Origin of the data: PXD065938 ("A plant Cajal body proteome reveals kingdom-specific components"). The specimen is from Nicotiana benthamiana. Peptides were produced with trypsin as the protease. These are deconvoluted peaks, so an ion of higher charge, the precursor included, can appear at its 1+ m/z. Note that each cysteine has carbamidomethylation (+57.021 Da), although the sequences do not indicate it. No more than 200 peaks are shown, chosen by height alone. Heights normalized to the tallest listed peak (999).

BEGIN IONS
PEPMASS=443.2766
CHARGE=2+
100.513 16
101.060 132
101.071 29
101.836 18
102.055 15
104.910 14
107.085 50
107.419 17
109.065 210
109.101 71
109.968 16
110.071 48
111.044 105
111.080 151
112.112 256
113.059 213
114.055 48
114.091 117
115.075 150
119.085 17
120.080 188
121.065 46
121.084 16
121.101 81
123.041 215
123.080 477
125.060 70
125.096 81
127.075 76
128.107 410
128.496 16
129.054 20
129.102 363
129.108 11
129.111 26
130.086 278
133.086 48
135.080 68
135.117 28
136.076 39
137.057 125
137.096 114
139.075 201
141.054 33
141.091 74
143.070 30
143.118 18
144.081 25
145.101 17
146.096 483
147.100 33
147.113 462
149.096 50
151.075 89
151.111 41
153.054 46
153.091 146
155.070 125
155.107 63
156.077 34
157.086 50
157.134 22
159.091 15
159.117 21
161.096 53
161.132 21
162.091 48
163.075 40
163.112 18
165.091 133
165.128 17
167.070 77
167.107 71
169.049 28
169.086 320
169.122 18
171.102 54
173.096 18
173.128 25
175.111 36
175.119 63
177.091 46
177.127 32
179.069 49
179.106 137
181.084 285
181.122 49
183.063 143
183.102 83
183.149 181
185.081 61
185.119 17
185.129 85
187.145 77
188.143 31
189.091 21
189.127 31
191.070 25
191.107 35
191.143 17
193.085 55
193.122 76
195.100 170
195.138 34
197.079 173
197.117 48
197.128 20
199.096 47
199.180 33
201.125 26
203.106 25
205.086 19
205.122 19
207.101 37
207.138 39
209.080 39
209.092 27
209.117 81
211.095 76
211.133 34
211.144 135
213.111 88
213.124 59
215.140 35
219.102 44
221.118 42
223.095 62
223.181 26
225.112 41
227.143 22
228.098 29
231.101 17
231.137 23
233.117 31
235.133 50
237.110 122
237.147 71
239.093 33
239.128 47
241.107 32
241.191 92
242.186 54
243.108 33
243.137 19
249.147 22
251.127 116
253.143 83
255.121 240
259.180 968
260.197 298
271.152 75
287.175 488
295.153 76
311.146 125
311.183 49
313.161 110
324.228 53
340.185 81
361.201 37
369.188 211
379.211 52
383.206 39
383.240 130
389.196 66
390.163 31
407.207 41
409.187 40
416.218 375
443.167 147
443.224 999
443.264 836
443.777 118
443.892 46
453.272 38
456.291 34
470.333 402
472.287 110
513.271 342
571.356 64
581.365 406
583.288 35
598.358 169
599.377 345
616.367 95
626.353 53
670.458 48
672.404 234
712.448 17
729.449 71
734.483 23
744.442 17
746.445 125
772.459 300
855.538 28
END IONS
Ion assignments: 102.06 = E immonium, 112.11 = a_1, 120.08 = F immonium, 121.08 = F immonium M+1, 129.10 = y_1-H2O, 130.09 = y_1-NH3, 147.11 = y_1, 242.19 = y_2-H2O, 259.18 = a_2, 260.20 = y_2, 287.18 = b_2, 324.23 = int PIL, 340.19 = int EPI, 416.22 = b_3, 453.27 = int EPIL, 470.33 = y_4, 513.27 = b_4, 581.37 = y_5-H2O, 598.36 = a_5, 599.38 = y_5, 626.35 = b_5, 746.45 = y_6
Candidate: [+26.0157]-IFEPILK
Match confidence: fairly confident
Alternative assignments: n/a
Modifications: an acetaldehyde adduct on the N-terminus
Precursor error: +1.7 ppm
Explained intensity: 29%
Bond coverage: 6 of 6
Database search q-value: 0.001
Order not shown by the fragments: none